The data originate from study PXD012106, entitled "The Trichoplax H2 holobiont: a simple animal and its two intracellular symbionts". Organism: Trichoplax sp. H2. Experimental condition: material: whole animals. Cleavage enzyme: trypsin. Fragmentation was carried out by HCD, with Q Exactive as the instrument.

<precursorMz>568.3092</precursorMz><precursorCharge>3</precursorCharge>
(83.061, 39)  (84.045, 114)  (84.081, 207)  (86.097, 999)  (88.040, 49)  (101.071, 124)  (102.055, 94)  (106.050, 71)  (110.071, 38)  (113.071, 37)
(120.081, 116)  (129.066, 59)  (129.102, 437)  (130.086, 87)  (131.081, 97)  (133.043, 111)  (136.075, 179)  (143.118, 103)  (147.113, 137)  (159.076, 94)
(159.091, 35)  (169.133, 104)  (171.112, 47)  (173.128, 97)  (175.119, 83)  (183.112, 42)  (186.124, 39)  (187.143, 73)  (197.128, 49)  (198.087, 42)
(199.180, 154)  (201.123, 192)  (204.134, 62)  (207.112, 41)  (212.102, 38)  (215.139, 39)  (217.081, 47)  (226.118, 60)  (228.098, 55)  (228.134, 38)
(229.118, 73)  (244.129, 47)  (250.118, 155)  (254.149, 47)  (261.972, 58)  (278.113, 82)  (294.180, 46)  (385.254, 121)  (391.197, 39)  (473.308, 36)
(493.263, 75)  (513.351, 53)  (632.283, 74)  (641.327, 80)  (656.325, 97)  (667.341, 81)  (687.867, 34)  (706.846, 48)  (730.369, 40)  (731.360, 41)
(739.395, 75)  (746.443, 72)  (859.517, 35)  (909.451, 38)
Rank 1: ASGLDKFGIDADKPIR
Certainty: highly likely
Precursor mass error: +0.5 ppm
Explained intensity: 32%
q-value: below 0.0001
Protein match: Cytosol aminopeptidase domain-containing protein (TRIADDRAFT_28416, B3S3I1)
Position in protein: 395-410
Order not fixed by the main ion series: A1-S2, G3-L4, D5-D12, P14-I15
Matched peaks:
84.081: immonium K-17
86.097: immonium L/I
88.040: immonium D
120.081: immonium F
131.081: a2
159.076: b2
175.119: y1
198.087: b3-18
385.254: y3
391.197: internal DKF
513.351: y4
687.867: y12(2+)